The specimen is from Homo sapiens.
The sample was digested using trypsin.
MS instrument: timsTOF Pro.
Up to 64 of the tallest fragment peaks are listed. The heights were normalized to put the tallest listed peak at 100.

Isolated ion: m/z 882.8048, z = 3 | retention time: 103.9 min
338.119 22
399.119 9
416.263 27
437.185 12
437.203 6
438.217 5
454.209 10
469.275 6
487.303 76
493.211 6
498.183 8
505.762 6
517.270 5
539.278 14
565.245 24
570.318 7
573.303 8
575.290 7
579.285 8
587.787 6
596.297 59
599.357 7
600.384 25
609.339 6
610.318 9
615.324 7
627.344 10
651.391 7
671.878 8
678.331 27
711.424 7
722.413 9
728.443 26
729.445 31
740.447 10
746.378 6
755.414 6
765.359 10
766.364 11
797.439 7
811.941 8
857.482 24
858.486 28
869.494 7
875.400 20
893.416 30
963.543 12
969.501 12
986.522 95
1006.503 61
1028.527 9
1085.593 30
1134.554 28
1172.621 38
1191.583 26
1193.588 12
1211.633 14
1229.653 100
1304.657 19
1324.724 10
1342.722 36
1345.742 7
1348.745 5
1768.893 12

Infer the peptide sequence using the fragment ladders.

Given a precursor m/z of 882.8048 and a charge of 3+, the neutral mass equals 2645.393 Da.

For the y series, read from the C-terminus and start from water plus a proton (19.018):
y? 416.263: +397.245 = an unread stretch
y? 487.303: +71.040 = A
y? 600.384: +113.081 = L/I
y? 728.443: +128.059 = Q
y? 857.482: +129.039 = E
y? 986.522: +129.040 = E
y? 1085.593: +99.071 = V
y? 1172.621: +87.028 = S
y? 1229.653: +57.032 = G
y? 1342.722: +113.069 = L/I
Going from the last y ion to the whole peptide (MH+): 1303.68 = an unread stretch

From the N-terminus, the b series, with one proton (1.007) as its origin:
b2 338.119: +337.112 = a mass that would fit C(+71.04) + Y
b3 437.185: +99.066 = V
b4 565.245: +128.060 = Q
b5 678.331: +113.086 = L/I
b6 765.359: +87.028 = S
b7 893.416: +128.057 = Q
b8 1006.503: +113.087 = L/I
b9 1134.554: +128.051 = Q
b10 1191.583: +57.029 = G
b11 1304.657: +113.074 = L/I

So far the sequence reads [gap 337.112]VQLSQLQGLLGSVEEQLA[gap 397.245], with masses in place of the unread parts. L is written for L/I.

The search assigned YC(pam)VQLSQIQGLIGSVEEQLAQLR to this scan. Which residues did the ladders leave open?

- YC(pam): calculated 337.110, observed 337.112
- QLR: calculated 397.244, observed 397.245
Whole peptide: calculated 2645.385 Da, measured 2645.393.

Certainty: high
Assignments:
b2+	338.119
y3+	416.263
b3+	437.185
y4+	487.303
b4+	565.245
y5+	600.384
y11++	615.324
y12++	671.878
b5+	678.331
y6-NH3+	711.424
y6+	728.443
b6+	765.359
y15-H2O++	811.941
y7+	857.482
b7-H2O+	875.400
b7+	893.416
y8-NH3+	969.501
y8+	986.522
b8+	1006.503
y9+	1085.593
b9+	1134.554
y10+	1172.621
b10+	1191.583
y11-H2O+	1211.633
y11+	1229.653
b11+	1304.657
y12-H2O+	1324.724
y12+	1342.722